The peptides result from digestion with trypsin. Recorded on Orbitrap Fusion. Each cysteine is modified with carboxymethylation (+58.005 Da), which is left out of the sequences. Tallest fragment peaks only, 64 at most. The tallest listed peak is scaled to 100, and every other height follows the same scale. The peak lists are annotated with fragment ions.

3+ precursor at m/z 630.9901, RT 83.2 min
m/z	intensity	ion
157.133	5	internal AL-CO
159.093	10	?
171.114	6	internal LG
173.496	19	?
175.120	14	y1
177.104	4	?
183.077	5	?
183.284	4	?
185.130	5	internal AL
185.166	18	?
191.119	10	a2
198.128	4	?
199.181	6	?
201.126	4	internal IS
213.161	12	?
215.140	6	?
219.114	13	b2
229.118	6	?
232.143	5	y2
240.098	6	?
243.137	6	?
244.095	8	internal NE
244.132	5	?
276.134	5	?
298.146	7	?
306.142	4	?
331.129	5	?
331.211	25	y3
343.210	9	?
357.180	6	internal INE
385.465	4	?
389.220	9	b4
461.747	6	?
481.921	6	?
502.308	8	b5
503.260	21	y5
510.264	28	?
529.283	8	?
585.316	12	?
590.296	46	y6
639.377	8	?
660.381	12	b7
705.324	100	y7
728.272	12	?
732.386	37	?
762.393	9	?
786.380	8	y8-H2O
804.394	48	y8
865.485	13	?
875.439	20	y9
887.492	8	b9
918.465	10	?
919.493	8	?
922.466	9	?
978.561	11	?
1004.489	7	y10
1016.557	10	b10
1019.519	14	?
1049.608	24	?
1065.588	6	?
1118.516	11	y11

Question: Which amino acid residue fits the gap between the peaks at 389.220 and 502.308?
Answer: With a residue mass of 113.084, leucine or isoleucine (L/I) matches the gap of 113.088.

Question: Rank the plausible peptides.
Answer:
* FALGISAINEAVDSGDVGR, probability 99%

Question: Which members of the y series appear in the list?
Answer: y1, y2, y3, y5, y6, y7, y8, y9, y10 and y11.

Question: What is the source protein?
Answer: Ras GTPase-activating-like protein IQGAP1 (Iqgap1, Q9JKF1), residues 623 to 641.

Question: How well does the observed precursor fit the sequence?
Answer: We calculate m/z 630.9900, so the error is +0.1 ppm.

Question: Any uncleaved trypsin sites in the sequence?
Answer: No, none.